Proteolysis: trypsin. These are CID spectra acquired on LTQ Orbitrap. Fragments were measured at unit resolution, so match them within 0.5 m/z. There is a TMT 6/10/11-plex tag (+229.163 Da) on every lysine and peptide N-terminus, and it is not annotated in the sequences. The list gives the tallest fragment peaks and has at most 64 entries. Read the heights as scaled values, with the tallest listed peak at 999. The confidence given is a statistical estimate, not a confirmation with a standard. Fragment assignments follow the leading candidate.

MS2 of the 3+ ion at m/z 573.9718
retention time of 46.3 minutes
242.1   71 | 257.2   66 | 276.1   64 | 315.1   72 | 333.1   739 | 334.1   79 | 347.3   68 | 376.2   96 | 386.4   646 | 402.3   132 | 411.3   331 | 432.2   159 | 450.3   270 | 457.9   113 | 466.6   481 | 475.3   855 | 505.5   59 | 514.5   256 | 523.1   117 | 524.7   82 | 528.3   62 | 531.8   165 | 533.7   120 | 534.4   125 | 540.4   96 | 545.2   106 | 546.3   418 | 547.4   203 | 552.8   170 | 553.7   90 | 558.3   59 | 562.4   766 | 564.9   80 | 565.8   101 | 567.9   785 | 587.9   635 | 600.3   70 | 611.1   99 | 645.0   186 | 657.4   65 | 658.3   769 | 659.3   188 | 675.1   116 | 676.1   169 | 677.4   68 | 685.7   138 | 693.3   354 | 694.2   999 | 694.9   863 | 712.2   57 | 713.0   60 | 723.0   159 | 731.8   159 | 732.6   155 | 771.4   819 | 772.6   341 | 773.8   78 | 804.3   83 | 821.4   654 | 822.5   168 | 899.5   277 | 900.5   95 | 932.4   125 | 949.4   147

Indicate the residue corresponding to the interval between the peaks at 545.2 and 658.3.
The step is 113.1; leucine or isoleucine (L/I) has residue mass 113.1 and matches it.

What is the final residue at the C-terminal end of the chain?
Residue: arginine (R).

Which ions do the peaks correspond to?
y(2) at 276.1, y(3) at 333.1, y(4) at 432.2, y(5) at 546.3, y(6) at 693.3, y(6) 2+ at 347.3, y(7) at 821.4, y(7) 2+ at 411.3, y(8) at 949.4, y(8) 2+ at 475.3, y(9) 2+ at 531.8, b(2) at 545.2, b(3) at 658.3, b(4) at 771.4, b(5) at 899.5, b(6) 2+ at 514.5, b(7) 2+ at 587.9, b(8) 2+ at 645.0, b(9) 2+ at 694.2, b(10) 2+ at 723.0, y(3)-H2O at 315.1, y(5)-H2O at 528.3, y(7)-H2O 2+ at 402.3, y(8)-NH3 at 932.4, precursor-H2O 3+ at 567.9, y(5) iso1 at 547.4, b(3) iso1 at 659.3, y(7) iso1 at 822.5, b(5) iso1 at 900.5

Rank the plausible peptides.
WELLQQM[Oxidation]NVGTR (prob. 99%)

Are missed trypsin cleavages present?
Count: 0.

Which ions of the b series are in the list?
b2, b3, b4, b5, b6, b7, b8, b9 and b10.